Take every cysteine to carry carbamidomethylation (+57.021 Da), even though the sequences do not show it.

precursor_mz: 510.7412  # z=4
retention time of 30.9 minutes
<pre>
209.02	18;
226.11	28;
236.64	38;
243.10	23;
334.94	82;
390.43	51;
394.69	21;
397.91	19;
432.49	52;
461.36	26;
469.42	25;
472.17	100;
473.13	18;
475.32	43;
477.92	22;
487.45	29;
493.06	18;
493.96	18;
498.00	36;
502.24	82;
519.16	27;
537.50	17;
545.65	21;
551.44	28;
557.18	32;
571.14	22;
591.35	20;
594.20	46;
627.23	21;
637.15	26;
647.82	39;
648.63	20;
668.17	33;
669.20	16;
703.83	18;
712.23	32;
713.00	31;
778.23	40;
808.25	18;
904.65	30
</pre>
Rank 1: NQENMEIRLDEPVHCR
Confidence: secure, 99%
Lower-ranked matches: none found
Modified residues: only the fixed ones
Monoisotopic mass: 2038.9313 Da
Explained intensity: 50%
Bond coverage: 10 of 15
Protein match: Putative aminopeptidase YhfE (yhfE, O07603)
Position in protein: 136-151
Taxon: Bacillus subtilis
Precursor neutral mass: 2038.936 Da
Assignments:
| m/z | ion |
|---|---|
| 472.17 | y3 |
| 334.94 | y2 |
| 432.49 | y10+++ |
| 475.32 | y11+++ |
| 778.23 | y12++ |
| 647.82 | y10++ |
| 236.64 | y3++ |
| 668.17 | y5 |
| 712.23 | y11++ |
| 557.18 | y13+++ |
| 519.16 | y12+++ |
| 243.10 | b2 |
| 571.14 | y4 |
| 394.69 | y9+++ |
| 591.35 | y9++ |
| 473.13 | y3 M+1 |
| 669.20 | y5 M+1 |

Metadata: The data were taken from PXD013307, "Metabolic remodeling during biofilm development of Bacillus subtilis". This one is from Bacillus subtilis subsp. subtilis NCIB 3610 = ATCC 6051 = DSM 10. Proteins were subjected to digestion with trypsin. The fragmentation method was HCD. Expect fragment mass errors of up to 0.5 m/z.